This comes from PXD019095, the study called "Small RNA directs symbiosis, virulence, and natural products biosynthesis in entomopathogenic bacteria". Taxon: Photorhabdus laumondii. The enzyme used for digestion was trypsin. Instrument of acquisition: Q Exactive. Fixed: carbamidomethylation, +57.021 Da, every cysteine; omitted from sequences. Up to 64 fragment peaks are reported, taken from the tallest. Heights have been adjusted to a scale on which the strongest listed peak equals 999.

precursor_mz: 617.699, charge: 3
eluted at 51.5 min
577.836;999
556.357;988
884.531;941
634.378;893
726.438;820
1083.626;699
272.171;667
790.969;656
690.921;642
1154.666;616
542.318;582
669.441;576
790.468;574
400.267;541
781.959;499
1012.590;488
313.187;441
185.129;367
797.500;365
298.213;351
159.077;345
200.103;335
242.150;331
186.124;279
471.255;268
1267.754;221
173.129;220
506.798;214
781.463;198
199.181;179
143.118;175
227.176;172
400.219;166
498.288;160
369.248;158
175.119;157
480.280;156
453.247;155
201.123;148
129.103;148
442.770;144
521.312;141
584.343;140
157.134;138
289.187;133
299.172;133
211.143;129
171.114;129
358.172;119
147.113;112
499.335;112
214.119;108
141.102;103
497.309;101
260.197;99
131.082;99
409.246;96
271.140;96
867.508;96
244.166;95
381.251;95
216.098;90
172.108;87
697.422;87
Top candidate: TGIQALLAAQSQLGVKPR
Reliability: 0.99
Mods: none; Matched intensity: 83%; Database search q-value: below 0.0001; Precursor neutral mass: 1850.075 Da; Order taken from the database: T1-G2, I3-Q4
Assigned peaks:
m/z 131.08: a2
m/z 143.12: int(GI-CO)
m/z 157.13: int(AL-CO)
m/z 159.08: b2
m/z 171.11: int(GI)
m/z 172.11: int(QA-CO)
m/z 175.12: y1
m/z 185.13: int(AL)
m/z 199.18: int(LL-CO)
m/z 200.10: int(QA)
m/z 216.10: int(QS)
m/z 227.18: int(LL)
m/z 242.15: int(IQ)
m/z 244.17: a3
m/z 271.14: int(AAQ)
m/z 298.21: int(ALL)
m/z 299.17: int(GIQ)
m/z 313.19: int(IQA)
m/z 358.17: int(AAQS)
m/z 369.25: int(ALLA)
m/z 400.22: b4
m/z 400.27: y3
m/z 442.77: y8++
m/z 453.25: b5-H2O
m/z 471.26: b5
m/z 498.29: y9-NH3++
m/z 499.34: y4
m/z 506.80: y9++
m/z 542.32: y10++
m/z 556.36: y5
m/z 577.84: y11++
m/z 584.34: b6
m/z 634.38: y12++
m/z 669.44: y6
m/z 690.92: y13++
m/z 697.42: b7
m/z 726.44: y14++
m/z 781.46: b16-H2O++
m/z 790.47: b16++
m/z 790.97: b16++ M+1
m/z 797.50: y7
m/z 867.51: y8-NH3
m/z 884.53: y8
m/z 1012.59: y9
m/z 1083.63: y10
m/z 1154.67: y11
m/z 1267.75: y12